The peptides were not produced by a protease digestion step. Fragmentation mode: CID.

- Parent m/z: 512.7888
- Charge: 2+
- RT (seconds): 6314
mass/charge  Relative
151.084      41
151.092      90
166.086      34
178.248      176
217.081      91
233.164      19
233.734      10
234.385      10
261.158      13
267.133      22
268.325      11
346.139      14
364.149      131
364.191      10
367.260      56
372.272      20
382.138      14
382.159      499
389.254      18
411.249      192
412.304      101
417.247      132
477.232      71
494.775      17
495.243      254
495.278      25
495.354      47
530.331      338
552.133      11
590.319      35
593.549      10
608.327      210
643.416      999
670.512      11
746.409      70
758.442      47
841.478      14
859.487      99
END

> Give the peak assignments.
166.09: y1
267.13: y2
382.16: y3
495.24: y4
608.33: y5
261.16: b2
417.25: b4
530.33: b5
643.42: b6
758.44: b7
859.49: b8
364.15: y3-18
477.23: y4-18
590.32: y5-18
746.41: y7-18
841.48: b8-18
233.16: a2
389.25: a4
217.08: int. DT

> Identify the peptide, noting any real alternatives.
IFGVIIDTF (99%)

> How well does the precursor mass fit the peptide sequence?
The expected m/z is 512.7893, making the error -1.0 ppm.

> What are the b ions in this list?
b2, b4, b5, b6, b7 and b8.